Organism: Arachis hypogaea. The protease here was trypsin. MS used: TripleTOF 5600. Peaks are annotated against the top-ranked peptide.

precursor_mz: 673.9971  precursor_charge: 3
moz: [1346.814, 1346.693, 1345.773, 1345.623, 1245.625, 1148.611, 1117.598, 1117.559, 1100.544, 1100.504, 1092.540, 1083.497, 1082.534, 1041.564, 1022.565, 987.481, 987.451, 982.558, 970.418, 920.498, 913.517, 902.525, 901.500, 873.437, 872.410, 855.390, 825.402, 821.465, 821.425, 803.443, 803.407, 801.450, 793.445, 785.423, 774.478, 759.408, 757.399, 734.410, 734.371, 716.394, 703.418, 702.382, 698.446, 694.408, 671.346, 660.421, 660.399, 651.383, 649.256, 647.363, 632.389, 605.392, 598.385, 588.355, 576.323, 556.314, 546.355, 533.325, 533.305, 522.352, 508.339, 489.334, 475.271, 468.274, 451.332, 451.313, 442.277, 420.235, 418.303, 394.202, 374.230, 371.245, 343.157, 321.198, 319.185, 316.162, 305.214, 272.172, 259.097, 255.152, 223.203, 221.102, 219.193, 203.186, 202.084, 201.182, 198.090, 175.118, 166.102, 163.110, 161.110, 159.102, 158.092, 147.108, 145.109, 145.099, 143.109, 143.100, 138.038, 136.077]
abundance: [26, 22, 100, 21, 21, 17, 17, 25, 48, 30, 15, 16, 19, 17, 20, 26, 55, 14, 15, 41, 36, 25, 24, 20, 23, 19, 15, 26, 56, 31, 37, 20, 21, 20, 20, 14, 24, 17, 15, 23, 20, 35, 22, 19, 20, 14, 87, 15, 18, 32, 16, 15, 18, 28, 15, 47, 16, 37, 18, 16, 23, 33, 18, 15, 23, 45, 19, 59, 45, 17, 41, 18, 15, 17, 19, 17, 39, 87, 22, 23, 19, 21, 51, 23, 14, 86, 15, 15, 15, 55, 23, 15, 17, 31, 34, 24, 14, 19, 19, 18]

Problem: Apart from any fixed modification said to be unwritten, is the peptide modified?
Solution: Modified: yes (an iTRAQ 8-plex tag on the N-terminus).

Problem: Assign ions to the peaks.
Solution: {"y2": 272.172, "b1": 420.235, "b5": 821.425, "y9": 987.451, "y10": 1100.544, "y5": 556.314, "b6": 920.498, "cleaved tag": 305.214, "b2": 533.325, "b5-H2O": 803.407, "b3": 647.363, "y8": 872.410, "b4-H2O": 716.394, "b9-NH3": 1245.625, "y6": 671.346, "y4": 442.277, "y10-H2O": 1082.534, "y8-NH3": 855.390, "y3": 371.245, "y1-NH3": 158.092, "b4": 734.410, "b8": 1148.611, "y10-NH3": 1083.497, "y1": 175.118, "y9-NH3": 970.418}

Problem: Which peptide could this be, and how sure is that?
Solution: (itraq8)-DLNSSVLDNSDNAVPR (0.99)

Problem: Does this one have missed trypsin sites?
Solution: No site was missed.

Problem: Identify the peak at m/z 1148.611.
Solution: m/z 1148.611 is labelled b8, which refers to the first 8 residues (DLNSSVLD), charge 1+.

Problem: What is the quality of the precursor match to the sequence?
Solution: That is an error of -23.8 ppm, since the calculated m/z is 674.0131.